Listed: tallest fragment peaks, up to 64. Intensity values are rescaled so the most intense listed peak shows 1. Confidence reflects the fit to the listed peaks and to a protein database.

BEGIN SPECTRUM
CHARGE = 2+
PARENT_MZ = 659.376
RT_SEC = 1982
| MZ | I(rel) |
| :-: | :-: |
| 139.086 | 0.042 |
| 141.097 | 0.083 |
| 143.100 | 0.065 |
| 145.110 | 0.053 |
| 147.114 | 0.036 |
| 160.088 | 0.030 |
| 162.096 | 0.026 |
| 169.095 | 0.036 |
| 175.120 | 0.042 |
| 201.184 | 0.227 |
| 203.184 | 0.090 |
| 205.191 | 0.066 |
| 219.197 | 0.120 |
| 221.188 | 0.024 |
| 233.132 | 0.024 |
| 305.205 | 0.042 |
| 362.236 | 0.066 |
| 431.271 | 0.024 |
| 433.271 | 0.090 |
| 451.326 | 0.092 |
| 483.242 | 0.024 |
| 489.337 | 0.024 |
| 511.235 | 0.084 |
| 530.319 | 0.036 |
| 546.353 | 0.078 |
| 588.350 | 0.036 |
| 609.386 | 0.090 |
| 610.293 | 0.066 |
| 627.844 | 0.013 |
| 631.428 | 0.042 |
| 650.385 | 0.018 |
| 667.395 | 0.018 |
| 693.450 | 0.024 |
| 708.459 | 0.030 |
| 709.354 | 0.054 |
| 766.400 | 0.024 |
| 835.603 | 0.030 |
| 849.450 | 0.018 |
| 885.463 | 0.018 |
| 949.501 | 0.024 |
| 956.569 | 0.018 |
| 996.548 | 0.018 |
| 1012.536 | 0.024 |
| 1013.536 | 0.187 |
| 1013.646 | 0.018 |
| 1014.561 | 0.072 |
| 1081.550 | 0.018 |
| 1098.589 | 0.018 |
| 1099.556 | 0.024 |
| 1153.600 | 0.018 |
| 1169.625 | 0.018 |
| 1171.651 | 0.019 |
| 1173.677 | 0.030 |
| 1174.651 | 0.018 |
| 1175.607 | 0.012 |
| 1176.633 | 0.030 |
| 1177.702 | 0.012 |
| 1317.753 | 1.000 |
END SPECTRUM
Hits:
1. (itraq8)-GC(mmts)VVGTK(itraq8) [90%]
Molecular formula: C42[13C]14H100N14[15N]2O15S2; Calculated mass: 1316.7406 Da; Matched intensity: 43%; Source protein: Large ribosomal subunit protein uL3 (RPL3, P39023)
Peak assignments:
m/z 451.33: y1+
m/z 609.39: y3+
m/z 708.46: y4+
m/z 362.24: b1+
m/z 511.24: b2+
m/z 610.29: b3+
m/z 709.35: b4+
m/z 766.40: b5+
m/z 483.24: a2+
m/z 1317.75: precursor+

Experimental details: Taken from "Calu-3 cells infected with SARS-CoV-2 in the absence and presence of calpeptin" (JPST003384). The origin of the sample is Homo sapiens. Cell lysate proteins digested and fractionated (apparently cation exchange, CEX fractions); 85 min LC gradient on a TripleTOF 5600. Sample details: strain: Calu-3; material: cells. Proteins were cut into peptides with trypsin. Data were collected on TripleTOF 5600.